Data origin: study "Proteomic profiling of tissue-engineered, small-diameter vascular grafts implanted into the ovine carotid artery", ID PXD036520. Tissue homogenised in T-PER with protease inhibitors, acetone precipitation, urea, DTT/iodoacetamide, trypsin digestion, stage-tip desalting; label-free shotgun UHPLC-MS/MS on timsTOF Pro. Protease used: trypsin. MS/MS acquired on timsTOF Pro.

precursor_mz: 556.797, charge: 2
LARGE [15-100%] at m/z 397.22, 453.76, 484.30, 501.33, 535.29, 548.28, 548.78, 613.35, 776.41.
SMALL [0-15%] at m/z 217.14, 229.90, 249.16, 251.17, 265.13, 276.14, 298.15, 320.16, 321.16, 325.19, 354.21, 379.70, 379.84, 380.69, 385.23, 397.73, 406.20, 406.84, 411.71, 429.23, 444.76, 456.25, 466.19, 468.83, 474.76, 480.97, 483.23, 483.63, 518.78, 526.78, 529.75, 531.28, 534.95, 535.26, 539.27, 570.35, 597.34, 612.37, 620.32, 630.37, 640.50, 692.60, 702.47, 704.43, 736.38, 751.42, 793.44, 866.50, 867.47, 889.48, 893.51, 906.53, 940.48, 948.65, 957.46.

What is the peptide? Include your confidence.
1) [Carbamyl]-YLYEVARR [very likely, 85%]

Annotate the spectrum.
ion	m/z
y6-NH3	776.41
precursor-NH3++ isotope	548.78
precursor-NH3++	548.28
y4-NH3	484.30
y6++	397.22
y5-NH3	613.35
y4	501.33
y7++	453.76
y5	630.37
y3-NH3	385.23
b3	483.23
internal LYE	406.20
y6	793.44
b2	320.16
y4++	251.17
y7	906.53
y7-NH3	889.48
y7-H2O++	444.76